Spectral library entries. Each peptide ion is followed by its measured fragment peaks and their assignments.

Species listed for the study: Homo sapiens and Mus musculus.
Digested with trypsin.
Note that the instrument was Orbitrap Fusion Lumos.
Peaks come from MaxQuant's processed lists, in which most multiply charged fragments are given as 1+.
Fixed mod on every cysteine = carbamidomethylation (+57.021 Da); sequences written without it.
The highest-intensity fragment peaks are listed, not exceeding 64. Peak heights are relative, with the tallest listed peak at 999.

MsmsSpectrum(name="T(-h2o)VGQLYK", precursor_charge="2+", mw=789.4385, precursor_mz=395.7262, ms2={86.096: (172, "Imm-L/I"), 101.071: (157, "Imm-Q"), 110.071: 119, 120.081: 86, 127.123: 55, 129.066: 91, 129.102: (920, "y1-H2O"), 130.086: (504, "y1-NH3"), 136.076: (891, "Imm-Y"), 147.113: (746, "y1"), 155.118: (910, "a2"), 157.097: (83, "internal-VG"), 157.133: 48, 158.092: (60, "internal-GQ-CO"), 167.118: 69, 169.061: 228, 173.128: 422, 175.119: 220, 183.113: (325, "b2"), 186.087: (806, "internal-GQ"), 196.108: 275, 196.144: 145, 197.128: 150, 201.123: 62, 214.155: (201, "internal-QL-CO"), 221.961: 91, 222.124: (80, "b3-H2O"), 223.107: 58, 224.139: 149, 240.134: (479, "b3"), 241.008: 62, 242.150: (138, "internal-QL"), 249.160: 174, 254.151: 135, 282.145: 99, 285.156: (423, "internal-VGQ"), 292.166: (140, "y2-H2O"), 295.140: 105, 299.172: (561, "internal-GQL"), 307.141: 310, 310.177: (999, "y2"), 324.167: 105, 365.199: 73, 368.194: (223, "b4"), 378.215: 56, 386.210: 71, 403.198: 82, 405.214: (62, "internal-QLY"), 408.226: 60, 417.215: 134, 420.224: 85, 423.262: (371, "y3"), 437.252: 117, 462.236: (52, "internal-GQLY"), 478.279: 65, 481.278: (100, "b5"), 516.281: 58, 533.309: (73, "y4-H2O"), 534.294: (192, "y4-NH3"), 551.322: (104, "y4"), 575.332: 111, 591.316: (132, "y5-NH3"), 608.341: (802, "y5"), 707.409: (213, "y6")})
Reliability: probable